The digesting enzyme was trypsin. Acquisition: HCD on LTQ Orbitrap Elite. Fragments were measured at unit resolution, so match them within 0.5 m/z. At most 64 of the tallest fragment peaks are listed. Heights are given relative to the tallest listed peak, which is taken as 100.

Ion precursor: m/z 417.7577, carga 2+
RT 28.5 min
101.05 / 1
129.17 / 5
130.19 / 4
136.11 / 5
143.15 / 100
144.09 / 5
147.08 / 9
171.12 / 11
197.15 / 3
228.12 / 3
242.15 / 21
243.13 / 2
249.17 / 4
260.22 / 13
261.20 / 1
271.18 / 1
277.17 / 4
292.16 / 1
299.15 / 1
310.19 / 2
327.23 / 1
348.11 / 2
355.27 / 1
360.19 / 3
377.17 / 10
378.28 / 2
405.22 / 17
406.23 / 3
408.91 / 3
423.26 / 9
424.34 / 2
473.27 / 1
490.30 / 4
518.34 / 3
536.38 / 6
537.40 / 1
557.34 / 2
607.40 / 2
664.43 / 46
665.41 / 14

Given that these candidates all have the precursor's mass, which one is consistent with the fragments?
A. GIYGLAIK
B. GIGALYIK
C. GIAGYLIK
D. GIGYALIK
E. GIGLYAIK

Option B. b and y ions matched in the spectrum: 4 for A, 9 for B, 7 for C, 6 for D and 6 for E.

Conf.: high
Matched peaks:
147.08	y1 +K
260.22	y2 +I
423.26	y3 +Y
536.38	y4 +L
607.40	y5 +A
664.43	y6 +G
171.12	b2 +GI
228.12	b3 +G
299.15	b4 +A
129.17	y1-H2O
242.15	y2-H2O
405.22	y3-H2O
518.34	y4-H2O
143.15	a2
408.91	parent-H2O²⁺
136.11	immonium Y
424.34	y3 iso1
537.40	y4 iso1
665.41	y6 iso1